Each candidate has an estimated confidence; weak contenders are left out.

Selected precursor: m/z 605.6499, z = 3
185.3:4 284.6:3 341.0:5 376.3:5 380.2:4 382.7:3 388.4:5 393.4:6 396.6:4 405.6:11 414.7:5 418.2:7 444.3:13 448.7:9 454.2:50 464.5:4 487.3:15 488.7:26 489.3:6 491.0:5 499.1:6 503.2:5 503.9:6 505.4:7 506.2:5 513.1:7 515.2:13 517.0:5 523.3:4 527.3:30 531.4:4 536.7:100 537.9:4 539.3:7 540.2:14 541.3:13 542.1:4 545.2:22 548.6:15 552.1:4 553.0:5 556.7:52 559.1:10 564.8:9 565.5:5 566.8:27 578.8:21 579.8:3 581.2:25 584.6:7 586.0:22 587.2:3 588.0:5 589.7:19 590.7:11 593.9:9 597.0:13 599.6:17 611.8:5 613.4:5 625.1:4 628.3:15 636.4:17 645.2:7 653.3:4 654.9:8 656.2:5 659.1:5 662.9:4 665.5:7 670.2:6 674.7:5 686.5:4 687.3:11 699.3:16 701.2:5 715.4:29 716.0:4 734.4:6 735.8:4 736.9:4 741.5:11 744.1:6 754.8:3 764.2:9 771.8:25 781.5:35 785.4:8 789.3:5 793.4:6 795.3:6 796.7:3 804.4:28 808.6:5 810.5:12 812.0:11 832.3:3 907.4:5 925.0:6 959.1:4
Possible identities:
  [TMT6plex]-YQDRDS[Phospho]LIAGVIR (very strong, 99%)
Modified residues: a TMT 6/10/11-plex tag on the N-terminus and phosphorylation on S6
Intensity explained: 20%
From protein: TBC1 domain family member 17 (TBC1D17, Q9HA65)
Species: Homo sapiens
Measured neutral mass: 1813.928 Da
What each peak is: 444.3: y4, 454.2: b5 2+, 488.7: b6-H3PO4 2+, 515.2: y5, 545.2: b7-H3PO4 2+, 628.3: y6, 636.4: b3, 741.5: y7, 771.8: b12-H3PO4 2+, 810.5: y8-H3PO4, 812.0: b12-H2O 2+, 907.4: b5

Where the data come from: Taxonomy: Homo sapiens. Conditions of this sample: material: liver biopsy; clinical group: chronic hepatitis C virus infection; treatment: before and after direct-acting antiviral therapy mixed in TMT plex. Data acquired on Orbitrap Fusion. Fragment masses are of low resolution, good to about 0.5 m/z.